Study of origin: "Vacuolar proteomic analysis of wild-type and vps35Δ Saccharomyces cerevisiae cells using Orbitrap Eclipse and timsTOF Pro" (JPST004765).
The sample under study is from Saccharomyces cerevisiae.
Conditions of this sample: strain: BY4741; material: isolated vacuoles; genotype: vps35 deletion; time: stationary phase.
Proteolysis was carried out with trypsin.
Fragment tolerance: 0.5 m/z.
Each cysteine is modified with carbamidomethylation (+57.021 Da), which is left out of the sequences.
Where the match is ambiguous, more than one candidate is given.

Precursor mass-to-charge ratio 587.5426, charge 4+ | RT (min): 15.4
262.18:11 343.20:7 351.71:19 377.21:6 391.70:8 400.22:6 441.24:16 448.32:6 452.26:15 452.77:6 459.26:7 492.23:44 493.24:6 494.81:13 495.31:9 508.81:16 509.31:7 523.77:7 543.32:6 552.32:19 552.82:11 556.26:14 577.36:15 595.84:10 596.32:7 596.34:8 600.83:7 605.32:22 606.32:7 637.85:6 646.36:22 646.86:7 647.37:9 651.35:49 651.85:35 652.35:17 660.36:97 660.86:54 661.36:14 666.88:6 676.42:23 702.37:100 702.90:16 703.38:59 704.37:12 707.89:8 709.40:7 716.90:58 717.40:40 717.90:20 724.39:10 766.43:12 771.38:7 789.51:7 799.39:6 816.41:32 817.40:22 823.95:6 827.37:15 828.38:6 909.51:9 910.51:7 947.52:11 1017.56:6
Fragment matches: 262.18 = y2 +DK, 377.21 = y3 +D, 492.23 = y4 +D, 605.32 = y5 +I, 702.37 = y6 +P, 351.71 = y6++, 816.41 = y7 +N, 459.26 = b5, 596.34 = b6 +H, 709.40 = b7 +L, 452.26 = b9++ +HG, 508.81 = b10++ +I, 552.32 = b11++ +S, 595.84 = b12++ +S, 660.36 = b13++ +E, 716.90 = b14++ +L, 766.43 = b15++ +V, 799.39 = y7-NH3, 441.24 = b5-H2O, 651.35 = b13-H2O++, 707.89 = b14-H2O++, 493.24 = y4 isotope, 606.32 = y5 isotope
Rank 1: TSGVNHLHGISSELVNPIDDDK [99%]
PTMs: none
Formula: C99H159N29O37
Calculated mass: 2346.1452 Da
Matched intensity: 50%
Protein: High mobility group protein 1 (HMO1, Q03973)
Location: 63-84
Organism: Saccharomyces cerevisiae
Precursor neutral mass: 2346.141 Da